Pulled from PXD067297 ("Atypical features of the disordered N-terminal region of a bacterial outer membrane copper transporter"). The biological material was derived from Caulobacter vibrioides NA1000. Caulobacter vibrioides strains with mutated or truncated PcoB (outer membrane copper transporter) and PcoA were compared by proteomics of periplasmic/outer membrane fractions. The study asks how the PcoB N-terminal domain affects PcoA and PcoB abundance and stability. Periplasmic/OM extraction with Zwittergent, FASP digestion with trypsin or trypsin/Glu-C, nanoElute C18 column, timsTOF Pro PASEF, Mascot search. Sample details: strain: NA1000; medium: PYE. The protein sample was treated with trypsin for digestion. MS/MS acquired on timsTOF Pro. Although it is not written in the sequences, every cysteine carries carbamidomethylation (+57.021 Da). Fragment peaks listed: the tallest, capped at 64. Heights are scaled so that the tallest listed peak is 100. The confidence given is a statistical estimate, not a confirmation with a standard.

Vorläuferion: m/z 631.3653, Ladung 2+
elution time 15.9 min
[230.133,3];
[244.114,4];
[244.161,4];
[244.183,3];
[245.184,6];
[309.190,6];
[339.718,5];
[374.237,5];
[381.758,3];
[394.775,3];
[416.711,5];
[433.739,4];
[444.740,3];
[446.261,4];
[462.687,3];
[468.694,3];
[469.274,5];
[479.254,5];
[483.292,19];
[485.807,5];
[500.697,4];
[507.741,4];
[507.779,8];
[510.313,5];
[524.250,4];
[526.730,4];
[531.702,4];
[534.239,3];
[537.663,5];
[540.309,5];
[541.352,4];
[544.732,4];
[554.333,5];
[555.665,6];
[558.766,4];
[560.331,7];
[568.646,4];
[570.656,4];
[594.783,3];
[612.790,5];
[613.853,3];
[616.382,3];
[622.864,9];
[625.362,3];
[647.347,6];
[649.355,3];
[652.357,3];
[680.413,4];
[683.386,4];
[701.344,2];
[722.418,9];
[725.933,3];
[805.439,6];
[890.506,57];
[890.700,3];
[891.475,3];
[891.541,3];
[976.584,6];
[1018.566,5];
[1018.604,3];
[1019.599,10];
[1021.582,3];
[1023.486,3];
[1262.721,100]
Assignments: 244.161 (y2+) | 469.274 (b5+) | 483.292 (y5+) | 540.309 (b6+) | 554.333 (y6+) | 560.331 (y12++) | 622.864 (parent-NH3++) | 625.362 (y7+) | 722.418 (y8+) | 890.506 (y10+) | 1018.566 (b12+) | 1018.604 (y11+)
Possible identities: {"AATKPAPAAPAAPK": "99%"}
Mods: none | Share of listed intensity explained: 29% | Cleavages seen: 9 of 13 | Source protein: ATP-binding protein Uup (uup, Q45978) | Location: 515-528 | Taxon: Caulobacter vibrioides